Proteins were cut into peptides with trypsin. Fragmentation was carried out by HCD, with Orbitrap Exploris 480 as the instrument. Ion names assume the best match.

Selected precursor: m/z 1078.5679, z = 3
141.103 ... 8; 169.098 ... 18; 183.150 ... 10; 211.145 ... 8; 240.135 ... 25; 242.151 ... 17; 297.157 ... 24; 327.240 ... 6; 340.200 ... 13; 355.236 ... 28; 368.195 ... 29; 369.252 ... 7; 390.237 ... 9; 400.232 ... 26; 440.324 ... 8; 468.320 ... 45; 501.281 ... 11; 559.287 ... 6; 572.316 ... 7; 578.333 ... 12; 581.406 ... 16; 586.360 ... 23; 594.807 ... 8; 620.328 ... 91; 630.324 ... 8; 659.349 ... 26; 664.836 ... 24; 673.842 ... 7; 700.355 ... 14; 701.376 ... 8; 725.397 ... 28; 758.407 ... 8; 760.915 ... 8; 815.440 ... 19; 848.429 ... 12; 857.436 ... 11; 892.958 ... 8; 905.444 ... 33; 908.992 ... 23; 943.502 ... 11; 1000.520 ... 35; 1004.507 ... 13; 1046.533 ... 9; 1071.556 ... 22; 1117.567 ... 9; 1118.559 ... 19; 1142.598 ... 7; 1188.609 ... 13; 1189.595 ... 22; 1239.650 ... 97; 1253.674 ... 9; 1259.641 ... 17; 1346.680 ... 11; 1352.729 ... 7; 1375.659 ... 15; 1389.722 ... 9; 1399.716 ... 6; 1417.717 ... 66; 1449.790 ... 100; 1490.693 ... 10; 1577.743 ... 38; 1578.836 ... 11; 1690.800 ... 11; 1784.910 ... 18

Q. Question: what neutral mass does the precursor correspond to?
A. 3232.682 Da, i.e. (m/z − 1.00728) × 3.

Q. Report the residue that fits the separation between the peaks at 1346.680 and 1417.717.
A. The peaks are 71.037 apart, matching alanine (A) with residue mass 71.037.

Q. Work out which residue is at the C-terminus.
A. Glutamine (Q)

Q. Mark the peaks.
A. 400.232 (y3) | 501.281 (y4) | 572.316 (y5) | 659.349 (y6) | 815.440 (y8) | 943.502 (y10) | 1000.520 (y11) | 1071.556 (y12) | 1142.598 (y13) | 1239.650 (y14) | 620.328 (y14++) | 1352.729 (y15) | 1449.790 (y16) | 725.397 (y16++) | 760.915 (y17++) | 908.992 (y21++) | 242.151 (b3) | 1046.533 (b10) | 1117.567 (b11) | 559.287 (b11++) | 1188.609 (b12) | 594.807 (b12++) | 1259.641 (b13) | 630.324 (b13++) | 1346.680 (b14) | 673.842 (b14++) | 1417.717 (b15) | 857.436 (b19++) | 1784.910 (b20) | 892.958 (b20++) | 664.836 (b14-H2O++) | 1399.716 (b15-H2O) | 700.355 (b15-H2O++) | 848.429 (b19-H2O++) | 1389.722 (a15) | 141.103 (int. AP-CO) | 169.098 (int. AP) | 183.150 (int. PL-CO) | 211.145 (int. PL) | 240.135 (int. APA) | 297.157 (int. PAAG) | 368.195 (int. PAAGA)

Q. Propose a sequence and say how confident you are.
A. LAGDLGSRFEAAASAPAAGAPLPAAGGAGVSATPRQ
Probability: 98%
Apparently also in the isolation window: AAVILISDGEANVGM(ox)DPVTAAK [z=2] - 355.236 (b4) | 390.237 (y4) | 468.320 (b5) | 581.406 (b6) | 586.360 (y6) | 905.444 (y9) | 1004.507 (y10) | 1118.559 (y11) | 1189.595 (y12) | 1253.674 (b13) | 1375.659 (y14) | 1490.693 (y15) | 1690.800 (y17)